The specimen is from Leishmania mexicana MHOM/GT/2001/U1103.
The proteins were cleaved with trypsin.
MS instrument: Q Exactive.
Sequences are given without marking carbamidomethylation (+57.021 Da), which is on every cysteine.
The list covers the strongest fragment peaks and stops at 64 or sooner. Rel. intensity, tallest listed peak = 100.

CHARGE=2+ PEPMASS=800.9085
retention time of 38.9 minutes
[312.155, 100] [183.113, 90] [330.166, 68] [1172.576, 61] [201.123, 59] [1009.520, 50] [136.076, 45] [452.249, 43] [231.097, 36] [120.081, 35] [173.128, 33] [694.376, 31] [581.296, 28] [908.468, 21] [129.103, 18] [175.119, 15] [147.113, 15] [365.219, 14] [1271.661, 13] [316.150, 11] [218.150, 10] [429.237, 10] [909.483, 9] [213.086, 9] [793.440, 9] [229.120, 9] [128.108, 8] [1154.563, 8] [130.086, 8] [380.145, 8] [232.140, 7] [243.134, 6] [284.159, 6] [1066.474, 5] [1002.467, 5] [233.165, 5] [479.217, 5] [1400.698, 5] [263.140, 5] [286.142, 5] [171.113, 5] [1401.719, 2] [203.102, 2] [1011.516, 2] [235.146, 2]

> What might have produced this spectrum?
VTEVYTDVLESFAK - 0.99

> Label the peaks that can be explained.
[(120.08, "F immonium"), (129.10, "y1-H2O"), (130.09, "y1-NH3"), (136.08, "Y immonium"), (147.11, "y1"), (173.13, "a2"), (183.11, "b2-H2O"), (201.12, "b2"), (203.10, "TE-CO internal"), (213.09, "TE-H2O internal"), (218.15, "y2"), (229.12, "EV internal"), (231.10, "TE internal"), (235.15, "VY-CO internal"), (243.13, "LE internal"), (263.14, "VY internal"), (312.16, "b3-H2O"), (316.15, "TDV internal"), (330.17, "b3"), (365.22, "y3"), (380.15, "YTD internal"), (429.24, "b4"), (452.25, "y4"), (479.22, "VYTD internal"), (581.30, "y5"), (694.38, "y6"), (793.44, "y7"), (908.47, "y8"), (1009.52, "y9"), (1154.56, "y10-H2O"), (1172.58, "y10"), (1271.66, "y11"), (1400.70, "y12")]

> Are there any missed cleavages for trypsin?
Missed sites: 0.

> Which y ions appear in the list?
y1, y2, y3, y4, y5, y6, y7, y8, y9, y10, y11 and y12.

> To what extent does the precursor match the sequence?
The calculated m/z equals 800.9089; accordingly, the error equals -0.5 ppm.

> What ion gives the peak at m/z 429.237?
The peak at m/z 429.237 is assigned to b4, which represents the first 4 residues (VTEV), charge 1+.